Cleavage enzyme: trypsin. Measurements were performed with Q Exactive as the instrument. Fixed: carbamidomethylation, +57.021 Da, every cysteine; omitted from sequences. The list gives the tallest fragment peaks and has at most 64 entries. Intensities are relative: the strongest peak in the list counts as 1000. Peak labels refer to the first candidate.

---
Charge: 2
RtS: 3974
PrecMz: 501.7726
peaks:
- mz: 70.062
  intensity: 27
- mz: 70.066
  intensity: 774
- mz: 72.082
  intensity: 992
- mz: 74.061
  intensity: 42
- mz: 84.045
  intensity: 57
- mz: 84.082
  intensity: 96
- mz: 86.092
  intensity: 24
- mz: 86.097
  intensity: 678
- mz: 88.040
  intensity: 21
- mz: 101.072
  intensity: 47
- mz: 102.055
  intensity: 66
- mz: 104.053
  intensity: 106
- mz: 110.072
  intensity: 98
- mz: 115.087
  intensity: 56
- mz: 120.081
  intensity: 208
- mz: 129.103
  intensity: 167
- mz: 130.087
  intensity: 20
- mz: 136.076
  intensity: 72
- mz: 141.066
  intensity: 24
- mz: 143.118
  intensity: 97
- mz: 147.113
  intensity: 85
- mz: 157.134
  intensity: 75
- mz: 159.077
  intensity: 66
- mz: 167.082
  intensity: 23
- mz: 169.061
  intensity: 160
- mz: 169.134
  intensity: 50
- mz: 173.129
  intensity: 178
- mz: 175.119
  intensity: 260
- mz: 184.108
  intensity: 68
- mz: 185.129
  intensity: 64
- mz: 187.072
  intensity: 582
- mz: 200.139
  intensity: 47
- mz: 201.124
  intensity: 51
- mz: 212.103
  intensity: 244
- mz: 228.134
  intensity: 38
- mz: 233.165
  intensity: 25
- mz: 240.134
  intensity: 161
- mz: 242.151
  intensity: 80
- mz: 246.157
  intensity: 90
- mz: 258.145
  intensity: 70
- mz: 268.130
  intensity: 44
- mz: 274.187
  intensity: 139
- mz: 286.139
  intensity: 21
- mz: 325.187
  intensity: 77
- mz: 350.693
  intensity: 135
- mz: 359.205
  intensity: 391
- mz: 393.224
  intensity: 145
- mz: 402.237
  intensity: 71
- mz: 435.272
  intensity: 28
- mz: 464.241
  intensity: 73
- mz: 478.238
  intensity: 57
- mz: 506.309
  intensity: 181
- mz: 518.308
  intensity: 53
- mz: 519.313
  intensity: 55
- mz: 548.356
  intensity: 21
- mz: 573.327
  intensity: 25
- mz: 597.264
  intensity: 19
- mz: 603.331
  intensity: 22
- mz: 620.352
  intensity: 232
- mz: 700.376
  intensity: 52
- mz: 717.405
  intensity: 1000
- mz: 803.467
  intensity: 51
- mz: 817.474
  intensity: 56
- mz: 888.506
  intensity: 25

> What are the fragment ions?
y1 175.12
y2 246.16
y3 393.22
y4 506.31
y5 620.35
y6 717.41
y6^2+ 359.21
b2 187.07
b3 286.14
y5-17 603.33
y6-17 700.38
y6-17^2+ 350.69
b2-18 169.06
b3-18 268.13
a1 102.06
a2 159.08
a3 258.15
int(PN-28) 184.11
int(NL-28) 200.14
int(PN) 212.10
int(NL) 228.13
int(PNL) 325.19
immonium P 70.07
immonium V 72.08
immonium E-18 84.05
immonium L/I 86.10
immonium F 120.08

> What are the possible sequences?
* EGVPNLFAR, almost certain, 99%